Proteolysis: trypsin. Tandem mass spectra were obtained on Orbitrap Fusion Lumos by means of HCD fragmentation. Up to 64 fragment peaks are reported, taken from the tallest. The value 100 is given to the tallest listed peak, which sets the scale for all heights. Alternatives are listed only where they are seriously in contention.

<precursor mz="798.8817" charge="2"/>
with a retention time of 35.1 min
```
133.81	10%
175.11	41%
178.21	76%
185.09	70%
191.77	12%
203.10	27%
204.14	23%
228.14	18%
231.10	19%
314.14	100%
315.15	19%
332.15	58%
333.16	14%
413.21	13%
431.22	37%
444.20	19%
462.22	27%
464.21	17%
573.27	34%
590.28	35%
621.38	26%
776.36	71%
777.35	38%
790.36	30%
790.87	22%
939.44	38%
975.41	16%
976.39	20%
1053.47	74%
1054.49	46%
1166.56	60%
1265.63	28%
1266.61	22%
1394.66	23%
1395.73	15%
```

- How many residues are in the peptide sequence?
  13 residues.

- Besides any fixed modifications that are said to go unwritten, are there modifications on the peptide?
  None.

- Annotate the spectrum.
  * 175.11 = a(2)
* 185.09 = b(2)-H2O
* 203.10 = b(2)
* 204.14 = y(2)
* 228.14 = int(IN)
* 231.10 = int(TE)
* 314.14 = b(3)-H2O
* 315.15 = int(WQ)
* 332.15 = b(3)
* 413.21 = b(4)-H2O
* 431.22 = b(4)
* 462.22 = y(4)
* 573.27 = y(5)-NH3
* 590.28 = y(5)
* 776.36 = y(6)
* 939.44 = y(7)
* 1053.47 = y(8)
* 1166.56 = y(9)
* 1265.63 = y(10)
* 1394.66 = y(11)

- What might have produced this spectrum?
  TTEVINYWQEEGK
Confidence: confident
Other candidates: n/a

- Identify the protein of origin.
  Small ribosomal subunit protein cS23 (ycf65, Q1XDD6, Pyropia yezoensis), residues 72 to 84 (other genes whose proteins hold it: 1).

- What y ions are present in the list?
  y2, y4, y5, y6, y7, y8, y9, y10 and y11.

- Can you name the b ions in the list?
  b2, b3 and b4.